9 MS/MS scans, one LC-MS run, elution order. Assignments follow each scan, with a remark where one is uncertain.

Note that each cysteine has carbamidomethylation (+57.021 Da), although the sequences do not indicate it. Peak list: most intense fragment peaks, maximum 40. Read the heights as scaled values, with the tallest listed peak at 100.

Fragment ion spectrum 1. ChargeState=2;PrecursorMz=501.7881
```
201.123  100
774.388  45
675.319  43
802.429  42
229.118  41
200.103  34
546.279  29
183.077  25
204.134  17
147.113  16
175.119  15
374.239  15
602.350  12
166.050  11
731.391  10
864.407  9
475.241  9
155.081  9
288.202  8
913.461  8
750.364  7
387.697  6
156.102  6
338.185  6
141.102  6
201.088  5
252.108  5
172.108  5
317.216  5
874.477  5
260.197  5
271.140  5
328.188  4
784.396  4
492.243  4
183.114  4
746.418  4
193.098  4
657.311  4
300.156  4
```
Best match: KQCALAALK
ID confidence: moderate
Competing matches: KAAEALEAAK at M+1 - very low
Measured neutral mass: 1001.562 Da
Labelled peaks (top candidate):
```
201.123  100 "n/a"
774.388  45 "n/a"
675.319  43 "n/a"
802.429  42 "n/a"
229.118  41 "n/a"
200.103  34 "n/a"
546.279  29 "n/a"
183.077  25 "n/a"
204.134  17 "n/a"
147.113  16 "y1"
175.119  15 "n/a"
374.239  15 "n/a"
602.350  12 "n/a"
166.050  11 "n/a"
731.391  10 "n/a"
864.407  9 "n/a"
475.241  9 "n/a"
155.081  9 "n/a"
288.202  8 "n/a"
913.461  8 "n/a"
750.364  7 "n/a"
387.697  6 "n/a"
156.102  6 "n/a"
338.185  6 "n/a"
141.102  6 "n/a"
201.088  5 "n/a"
252.108  5 "n/a"
172.108  5 "n/a"
317.216  5 "n/a"
874.477  5 "y8"
260.197  5 "y2"
271.140  5 "n/a"
328.188  4 "n/a"
784.396  4 "n/a"
492.243  4 "n/a"
183.114  4 "n/a"
746.418  4 "y7"
193.098  4 "n/a"
657.311  4 "n/a"
300.156  4 "n/a"
```
Apparently also in the isolation window: DIVEAHYR (2+, m/z 501.75): y1 175.119, b2 229.118, b3 328.188, y2 338.185, y3 475.241, y4 546.279, y5 675.319, y6 774.388

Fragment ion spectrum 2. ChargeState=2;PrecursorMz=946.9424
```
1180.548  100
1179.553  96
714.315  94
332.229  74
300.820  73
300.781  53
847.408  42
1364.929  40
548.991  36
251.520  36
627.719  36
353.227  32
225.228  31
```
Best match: VGQEHYPNEFTSGDGKK
ID confidence: low
Measured neutral mass: 1891.870 Da
Labelled peaks:
```
1180.548  100 "y11 isotope"
1179.553  96 "y11"
714.315  94 "b6"
332.229  74 "y3"
300.820  73 "n/a"
300.781  53 "n/a"
847.408  42 "n/a"
1364.929  40 "n/a"
548.991  36 "n/a"
251.520  36 "n/a"
627.719  36 "n/a"
353.227  32 "n/a"
225.228  31 "n/a"
```

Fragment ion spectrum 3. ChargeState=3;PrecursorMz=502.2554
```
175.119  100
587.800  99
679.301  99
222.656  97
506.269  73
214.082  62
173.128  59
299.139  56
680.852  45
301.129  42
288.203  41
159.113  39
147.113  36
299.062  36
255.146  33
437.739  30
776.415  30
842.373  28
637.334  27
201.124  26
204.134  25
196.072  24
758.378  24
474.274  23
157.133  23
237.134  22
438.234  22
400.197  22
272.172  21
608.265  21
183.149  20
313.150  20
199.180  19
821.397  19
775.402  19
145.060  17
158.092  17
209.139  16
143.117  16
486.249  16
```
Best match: GSSVYHVSEDLRR
ID confidence: very high
Calculated monoisotopic mass: 1503.7430 Da
Measured neutral mass: 1503.744 Da
Labelled peaks:
```
175.119  100 "y1"
587.800  99 "y9++"
679.301  99 "n/a"
222.656  97 "y3++"
506.269  73 "y8++"
214.082  62 "b3-H2O"
173.128  59 "n/a"
299.139  56 "n/a"
680.852  45 "y11++"
301.129  42 "int. YH"
288.203  41 "n/a"
159.113  39 "n/a"
147.113  36 "n/a"
299.062  36 "n/a"
255.146  33 "n/a"
437.739  30 "y7++"
776.415  30 "n/a"
842.373  28 "n/a"
637.334  27 "y10++"
201.124  26 "n/a"
204.134  25 "n/a"
196.072  24 "n/a"
758.378  24 "y6-NH3"
474.274  23 "n/a"
157.133  23 "n/a"
237.134  22 "int. HV"
438.234  22 "n/a"
400.197  22 "int. VYH"
272.172  21 "n/a"
608.265  21 "n/a"
183.149  20 "n/a"
313.150  20 "b4-H2O"
199.180  19 "n/a"
821.397  19 "n/a"
775.402  19 "y6"
145.060  17 "b2"
158.092  17 "y1-NH3"
209.139  16 "int. HV-CO"
143.117  16 "n/a"
486.249  16 "n/a"
```

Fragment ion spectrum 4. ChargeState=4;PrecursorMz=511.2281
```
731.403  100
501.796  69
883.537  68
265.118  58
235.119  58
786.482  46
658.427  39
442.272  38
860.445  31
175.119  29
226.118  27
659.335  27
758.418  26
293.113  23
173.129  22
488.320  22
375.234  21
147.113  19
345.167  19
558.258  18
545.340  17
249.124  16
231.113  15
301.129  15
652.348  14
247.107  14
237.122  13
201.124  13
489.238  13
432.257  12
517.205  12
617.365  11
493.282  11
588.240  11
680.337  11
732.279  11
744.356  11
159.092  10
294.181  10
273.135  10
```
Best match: HYSEAATDREDDPNFFK
ID confidence: high
Calculated monoisotopic mass: 2040.8813 Da
Measured neutral mass: 2040.883 Da
Labelled peaks:
```
731.403  100 "n/a"
501.796  69 "n/a"
883.537  68 "n/a"
265.118  58 "n/a"
235.119  58 "n/a"
786.482  46 "n/a"
658.427  39 "n/a"
442.272  38 "n/a"
860.445  31 "n/a"
175.119  29 "n/a"
226.118  27 "n/a"
659.335  27 "n/a"
758.418  26 "n/a"
293.113  23 "n/a"
173.129  22 "n/a"
488.320  22 "n/a"
375.234  21 "n/a"
147.113  19 "y1"
345.167  19 "n/a"
558.258  18 "n/a"
545.340  17 "n/a"
249.124  16 "n/a"
231.113  15 "n/a"
301.129  15 "b2"
652.348  14 "y5"
247.107  14 "n/a"
237.122  13 "n/a"
201.124  13 "n/a"
489.238  13 "n/a"
432.257  12 "n/a"
517.205  12 "b4"
617.365  11 "n/a"
493.282  11 "n/a"
588.240  11 "b5"
680.337  11 "n/a"
732.279  11 "n/a"
744.356  11 "n/a"
159.092  10 "n/a"
294.181  10 "y2"
273.135  10 "a2"
```
Apparently also in the isolation window: HPQLLSGIR (2+, m/z 510.80): y1 175.119, b2 235.119, y4 432.257, y5 545.340, y6 658.427, y7 786.482, y8 883.537

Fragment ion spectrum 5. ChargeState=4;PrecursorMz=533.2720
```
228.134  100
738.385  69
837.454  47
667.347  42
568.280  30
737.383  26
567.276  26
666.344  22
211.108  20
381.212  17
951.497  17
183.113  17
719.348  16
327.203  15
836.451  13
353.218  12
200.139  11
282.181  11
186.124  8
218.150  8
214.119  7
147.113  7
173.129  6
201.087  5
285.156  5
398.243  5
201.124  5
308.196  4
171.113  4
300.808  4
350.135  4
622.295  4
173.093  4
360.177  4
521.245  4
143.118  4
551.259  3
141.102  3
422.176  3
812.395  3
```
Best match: M(ox)RPSTDTLTVTVENSHGLR
ID confidence: low
Measured neutral mass: 2129.059 Da
Labelled peaks:
```
228.134  100 "n/a"
738.385  69 "n/a"
837.454  47 "n/a"
667.347  42 "n/a"
568.280  30 "n/a"
737.383  26 "n/a"
567.276  26 "n/a"
666.344  22 "y6-NH3"
211.108  20 "n/a"
381.212  17 "n/a"
951.497  17 "n/a"
183.113  17 "n/a"
719.348  16 "n/a"
327.203  15 "n/a"
836.451  13 "n/a"
353.218  12 "n/a"
200.139  11 "n/a"
282.181  11 "n/a"
186.124  8 "n/a"
218.150  8 "n/a"
214.119  7 "n/a"
147.113  7 "n/a"
173.129  6 "n/a"
201.087  5 "n/a"
285.156  5 "n/a"
398.243  5 "n/a"
201.124  5 "n/a"
308.196  4 "n/a"
171.113  4 "n/a"
300.808  4 "n/a"
350.135  4 "n/a"
622.295  4 "n/a"
173.093  4 "n/a"
360.177  4 "n/a"
521.245  4 "n/a"
143.118  4 "n/a"
551.259  3 "b10-NH3++"
141.102  3 "n/a"
422.176  3 "n/a"
812.395  3 "y7"
```

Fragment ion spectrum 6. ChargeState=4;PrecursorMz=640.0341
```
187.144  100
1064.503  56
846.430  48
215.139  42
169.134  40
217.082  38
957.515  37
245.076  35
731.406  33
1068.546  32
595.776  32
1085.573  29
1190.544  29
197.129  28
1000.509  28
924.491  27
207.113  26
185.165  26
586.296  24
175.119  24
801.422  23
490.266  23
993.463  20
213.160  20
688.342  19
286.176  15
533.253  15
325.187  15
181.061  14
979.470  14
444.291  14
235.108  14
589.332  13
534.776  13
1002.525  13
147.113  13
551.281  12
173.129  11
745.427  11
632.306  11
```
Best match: DEYAYGNYYYHGHPQLPQGER
ID confidence: low
Measured neutral mass: 2556.107 Da
Labelled peaks:
```
187.144  100 "n/a"
1064.503  56 "n/a"
846.430  48 "n/a"
215.139  42 "n/a"
169.134  40 "n/a"
217.082  38 "a2"
957.515  37 "n/a"
245.076  35 "b2"
731.406  33 "n/a"
1068.546  32 "n/a"
595.776  32 "n/a"
1085.573  29 "n/a"
1190.544  29 "n/a"
197.129  28 "n/a"
1000.509  28 "n/a"
924.491  27 "y8"
207.113  26 "n/a"
185.165  26 "n/a"
586.296  24 "y5"
175.119  24 "y1"
801.422  23 "n/a"
490.266  23 "n/a"
993.463  20 "n/a"
213.160  20 "n/a"
688.342  19 "n/a"
286.176  15 "n/a"
533.253  15 "n/a"
325.187  15 "n/a"
181.061  14 "n/a"
979.470  14 "n/a"
444.291  14 "n/a"
235.108  14 "n/a"
589.332  13 "n/a"
534.776  13 "n/a"
1002.525  13 "n/a"
147.113  13 "n/a"
551.281  12 "y10-NH3++"
173.129  11 "n/a"
745.427  11 "n/a"
632.306  11 "n/a"
```
Apparently also in the isolation window: AAVDAGFVPNDM(ox)QVGQTGK (3+, m/z 640.98): y1 147.113, y5 490.266, y6 589.332, b7 632.306, y11 1190.544

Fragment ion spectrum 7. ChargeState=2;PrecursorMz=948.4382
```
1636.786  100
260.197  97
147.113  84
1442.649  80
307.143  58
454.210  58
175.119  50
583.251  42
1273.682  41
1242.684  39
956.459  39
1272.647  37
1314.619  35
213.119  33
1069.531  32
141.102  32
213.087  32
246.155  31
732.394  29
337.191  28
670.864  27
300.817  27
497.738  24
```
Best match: LRDEELAELEDEFCK
ID confidence: high
Calculated monoisotopic mass: 1894.8619 Da
Measured neutral mass: 1894.862 Da
Labelled peaks:
```
1636.786  100 "n/a"
260.197  97 "n/a"
147.113  84 "y1"
1442.649  80 "b12"
307.143  58 "y2"
454.210  58 "y3"
175.119  50 "n/a"
583.251  42 "y4"
1273.682  41 "n/a"
1242.684  39 "n/a"
956.459  39 "b8"
1272.647  37 "n/a"
1314.619  35 "n/a"
213.119  33 "n/a"
1069.531  32 "b9"
141.102  32 "n/a"
213.087  32 "n/a"
246.155  31 "n/a"
732.394  29 "n/a"
337.191  28 "n/a"
670.864  27 "n/a"
300.817  27 "n/a"
497.738  24 "n/a"
```

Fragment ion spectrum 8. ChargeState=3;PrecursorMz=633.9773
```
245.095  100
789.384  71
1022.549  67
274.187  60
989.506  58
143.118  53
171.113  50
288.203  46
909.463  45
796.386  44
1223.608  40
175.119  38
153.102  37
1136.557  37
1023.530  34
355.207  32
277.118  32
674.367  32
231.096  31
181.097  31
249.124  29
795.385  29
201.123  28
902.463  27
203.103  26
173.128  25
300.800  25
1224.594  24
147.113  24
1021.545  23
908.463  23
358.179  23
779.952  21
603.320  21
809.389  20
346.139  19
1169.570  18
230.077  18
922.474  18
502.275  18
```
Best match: VATEFESFSLDATFHAK
ID confidence: very high
Calculated monoisotopic mass: 1898.9050 Da
Measured neutral mass: 1898.910 Da
Labelled peaks:
```
245.095  100 "n/a"
789.384  71 "y7"
1022.549  67 "n/a"
274.187  60 "n/a"
989.506  58 "y9"
143.118  53 "a2"
171.113  50 "b2"
288.203  46 "n/a"
909.463  45 "n/a"
796.386  44 "n/a"
1223.608  40 "y11"
175.119  38 "n/a"
153.102  37 "b2-H2O"
1136.557  37 "y10"
1023.530  34 "n/a"
355.207  32 "y3"
277.118  32 "n/a"
674.367  32 "y6"
231.096  31 "n/a"
181.097  31 "n/a"
249.124  29 "n/a"
795.385  29 "n/a"
201.123  28 "y2-NH3"
902.463  27 "y8"
203.103  26 "n/a"
173.128  25 "n/a"
300.800  25 "n/a"
1224.594  24 "n/a"
147.113  24 "y1"
1021.545  23 "n/a"
908.463  23 "n/a"
358.179  23 "n/a"
779.952  21 "n/a"
603.320  21 "y5"
809.389  20 "n/a"
346.139  19 "n/a"
1169.570  18 "n/a"
230.077  18 "n/a"
922.474  18 "n/a"
502.275  18 "y4"
```

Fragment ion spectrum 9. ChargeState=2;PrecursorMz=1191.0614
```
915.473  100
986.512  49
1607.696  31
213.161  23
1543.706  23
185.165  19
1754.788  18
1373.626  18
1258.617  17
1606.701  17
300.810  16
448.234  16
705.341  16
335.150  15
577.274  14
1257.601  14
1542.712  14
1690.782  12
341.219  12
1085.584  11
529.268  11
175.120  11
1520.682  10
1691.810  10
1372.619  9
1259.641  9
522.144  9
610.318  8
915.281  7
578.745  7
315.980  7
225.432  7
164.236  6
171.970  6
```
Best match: LVATDGAFSM(ox)DGDVAPLQEICR
ID confidence: very high
Calculated monoisotopic mass: 2380.1039 Da
Measured neutral mass: 2380.108 Da
Labelled peaks:
```
915.473  100 "y7"
986.512  49 "y8"
1607.696  31 "y14 isotope"
213.161  23 "b2"
1543.706  23 "n/a"
185.165  19 "a2"
1754.788  18 "n/a"
1373.626  18 "n/a"
1258.617  17 "n/a"
1606.701  17 "y14"
300.810  16 "n/a"
448.234  16 "y3"
705.341  16 "y5"
335.150  15 "y2"
577.274  14 "y4"
1257.601  14 "y11"
1542.712  14 "n/a"
1690.782  12 "n/a"
341.219  12 "n/a"
1085.584  11 "y9"
529.268  11 "n/a"
175.120  11 "y1"
1520.682  10 "n/a"
1691.810  10 "n/a"
1372.619  9 "n/a"
1259.641  9 "n/a"
522.144  9 "n/a"
610.318  8 "b7-H2O"
915.281  7 "n/a"
578.745  7 "n/a"
315.980  7 "n/a"
225.432  7 "n/a"
164.236  6 "n/a"
171.970  6 "n/a"
```

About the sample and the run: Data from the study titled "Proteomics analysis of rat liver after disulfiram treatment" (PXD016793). Biological source: Rattus norvegicus. The sample: strain: Sprague-Dawley; material: liver; treatment: none (standard diet alone); dose: 0 mg/kg body weight; medium: standard diet; time: 12 weeks. Digestion was done with trypsin. Recorded with HCD fragmentation (instrument: Q Exactive).